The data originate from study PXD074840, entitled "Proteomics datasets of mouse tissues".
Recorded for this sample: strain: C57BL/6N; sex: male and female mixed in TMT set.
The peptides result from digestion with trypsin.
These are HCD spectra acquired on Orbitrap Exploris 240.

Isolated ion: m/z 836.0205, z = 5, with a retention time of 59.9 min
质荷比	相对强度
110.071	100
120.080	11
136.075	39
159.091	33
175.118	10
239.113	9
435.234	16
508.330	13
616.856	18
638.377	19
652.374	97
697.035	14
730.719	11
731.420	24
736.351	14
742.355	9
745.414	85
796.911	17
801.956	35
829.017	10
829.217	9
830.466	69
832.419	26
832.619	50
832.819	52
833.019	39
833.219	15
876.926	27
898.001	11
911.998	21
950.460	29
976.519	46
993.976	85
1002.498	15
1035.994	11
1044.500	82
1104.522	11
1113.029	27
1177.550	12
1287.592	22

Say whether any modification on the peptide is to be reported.
Yes. Reportable: a TMT 6/10/11-plex tag on the N-terminus, a TMT 6/10/11-plex tag on K3, carbamidomethylation on C6 and carbamidomethylation on C18.

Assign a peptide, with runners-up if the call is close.
[TMT6plex]-SLK[TMT6plex]VEC[Carbamidomethyl]GAWIGYEHTSFC[Carbamidomethyl]GQQFILERGEYPR
Match confidence: confident

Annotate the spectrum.
175.118 y_1 | 435.234 y_3 | 796.911 y_13^2 | 876.926 y_14^2 | 950.460 y_15^2 | 993.976 y_16^2 | 1044.500 y_17^2 | 1113.029 y_18^2 | 742.355 y_18^3 | 1177.550 y_19^2 | 1287.592 y_21^2 | 508.330 b_5^2 | 616.856 b_7^2 | 652.374 b_8^2 | 745.414 b_9^2 | 801.956 b_10^2 | 830.466 b_11^2 | 911.998 b_12^2 | 976.519 b_13^2 | 697.035 b_14^3 | 730.719 b_15^3 | 1002.498 y_8-NH3 | 1035.994 y_17-NH3^2 | 1104.522 y_18-NH3^2 | 832.419 precursor-H2O^5 | 832.619 precursor-NH3^5 | 239.113 internal-HT | 110.071 imm H | 120.080 imm F | 136.075 imm Y | 159.091 imm W | 832.819 precursor-NH3^5 iso1 | 833.019 precursor-NH3^5 iso2 | 833.219 precursor-NH3^5 iso3

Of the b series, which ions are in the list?
b5, b7, b8, b9, b10, b11, b12, b13, b14 and b15.

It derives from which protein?
Beta-crystallin A1 (Cryba1, P02525), residues 48 to 78.

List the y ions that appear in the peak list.
y1, y3, y13, y14, y15, y16, y17, y18, y19 and y21.

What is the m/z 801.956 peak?
m/z 801.956 represents b_10^2, namely the first 10 residues (SLKVECGAWI), charge 2+.